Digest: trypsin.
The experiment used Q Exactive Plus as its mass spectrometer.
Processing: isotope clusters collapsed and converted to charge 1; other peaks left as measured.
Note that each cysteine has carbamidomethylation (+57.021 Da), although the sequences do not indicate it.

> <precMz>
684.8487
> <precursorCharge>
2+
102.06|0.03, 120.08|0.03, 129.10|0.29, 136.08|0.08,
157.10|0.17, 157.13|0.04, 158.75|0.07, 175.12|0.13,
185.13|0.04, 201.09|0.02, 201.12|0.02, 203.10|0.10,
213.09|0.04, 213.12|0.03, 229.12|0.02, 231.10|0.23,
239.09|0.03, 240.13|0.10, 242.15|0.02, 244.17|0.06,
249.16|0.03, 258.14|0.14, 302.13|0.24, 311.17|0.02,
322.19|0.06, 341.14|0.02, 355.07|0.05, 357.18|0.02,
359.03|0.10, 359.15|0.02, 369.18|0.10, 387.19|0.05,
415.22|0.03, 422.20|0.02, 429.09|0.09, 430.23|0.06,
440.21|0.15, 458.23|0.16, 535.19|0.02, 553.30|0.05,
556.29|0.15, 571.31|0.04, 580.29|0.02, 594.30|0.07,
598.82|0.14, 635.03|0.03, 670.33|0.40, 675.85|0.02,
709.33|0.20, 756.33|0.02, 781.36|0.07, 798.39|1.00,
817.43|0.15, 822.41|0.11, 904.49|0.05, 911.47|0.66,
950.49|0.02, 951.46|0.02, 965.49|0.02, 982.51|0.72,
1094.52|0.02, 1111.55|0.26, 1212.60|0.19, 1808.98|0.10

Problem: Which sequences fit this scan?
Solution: GVTEAIQNFSFR [near certain, 99%]

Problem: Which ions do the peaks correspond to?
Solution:
mz,ion
102.06,E immonium
120.08,F immonium
129.10,a2
157.10,b2
157.13,int. AI-CO
175.12,y1
185.13,int. AI
201.09,int. EA
201.12,int. VT
203.10,int. TE-CO
213.09,int. TE-H2O
231.10,int. TE
240.13,b3-H2O
242.15,int. IQ
258.14,b3
302.13,int. TEA
322.19,y2
369.18,b4-H2O
387.19,b4
415.22,int. TEAI
430.23,a5
440.21,b5-H2O
458.23,b5
553.30,b6-H2O
556.29,y4
571.31,b6
670.33,y5
675.85,precursor-H2O(2+)
781.36,y6-NH3
798.39,y6
911.47,y7
965.49,y8-NH3
982.51,y8
1094.52,y9-NH3
1111.55,y9
1212.60,y10

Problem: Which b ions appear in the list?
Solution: b2, b3, b4, b5 and b6.

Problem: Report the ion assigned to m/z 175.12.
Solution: m/z 175.12, ion y1, the last residue (R), charge 1+.